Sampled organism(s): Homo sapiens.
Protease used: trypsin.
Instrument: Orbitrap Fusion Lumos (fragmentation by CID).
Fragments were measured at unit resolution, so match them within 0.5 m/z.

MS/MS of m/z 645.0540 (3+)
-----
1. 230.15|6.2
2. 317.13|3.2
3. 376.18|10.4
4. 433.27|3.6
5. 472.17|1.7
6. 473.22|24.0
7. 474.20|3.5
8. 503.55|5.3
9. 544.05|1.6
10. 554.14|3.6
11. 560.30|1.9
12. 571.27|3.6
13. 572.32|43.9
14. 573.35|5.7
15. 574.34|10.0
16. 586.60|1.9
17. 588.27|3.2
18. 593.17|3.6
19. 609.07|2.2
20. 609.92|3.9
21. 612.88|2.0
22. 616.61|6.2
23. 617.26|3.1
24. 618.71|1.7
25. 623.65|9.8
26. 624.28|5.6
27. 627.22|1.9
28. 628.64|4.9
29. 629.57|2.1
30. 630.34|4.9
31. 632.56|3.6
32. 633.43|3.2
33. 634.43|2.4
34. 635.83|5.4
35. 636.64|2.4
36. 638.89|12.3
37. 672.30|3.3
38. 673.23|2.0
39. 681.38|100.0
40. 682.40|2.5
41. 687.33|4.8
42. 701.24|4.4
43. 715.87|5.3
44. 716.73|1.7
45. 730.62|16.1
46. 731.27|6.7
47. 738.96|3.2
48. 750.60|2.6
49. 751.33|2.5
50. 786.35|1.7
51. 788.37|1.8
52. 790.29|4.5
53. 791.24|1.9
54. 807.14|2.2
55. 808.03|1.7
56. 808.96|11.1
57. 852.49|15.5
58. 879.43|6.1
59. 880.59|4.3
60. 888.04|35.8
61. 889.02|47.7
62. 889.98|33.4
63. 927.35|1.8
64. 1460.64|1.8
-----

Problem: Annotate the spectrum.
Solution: 376.18 = y1 +K(tmt); 473.22 = y2 +P; 572.32 = y3 +V; 786.35 = y5 +VD; 715.87 = y9^2; 808.96 = y10^2 +W; 317.13 = b1 +(tmt)-S; 560.30 = b3 +WG; 790.29 = b5 +TE; 574.34 = b6^2 +K(tmt); 623.65 = b7^2 +V; 681.38 = b8^2 +D; 1460.64 = b9 +V; 730.62 = b9^2; 672.30 = b8-18^2; 638.89 = parent-18^3; 474.20 = y2 isotope; 573.35 = y3 isotope; 791.24 = b5 isotope

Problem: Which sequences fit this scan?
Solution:
1) (tmt)-SWGTEK(tmt)VDVPK(tmt) (very high, 99%)

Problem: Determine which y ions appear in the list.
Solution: y1, y2, y3, y5, y9 and y10.

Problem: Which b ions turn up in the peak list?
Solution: b1, b3, b5, b6, b7, b8 and b9.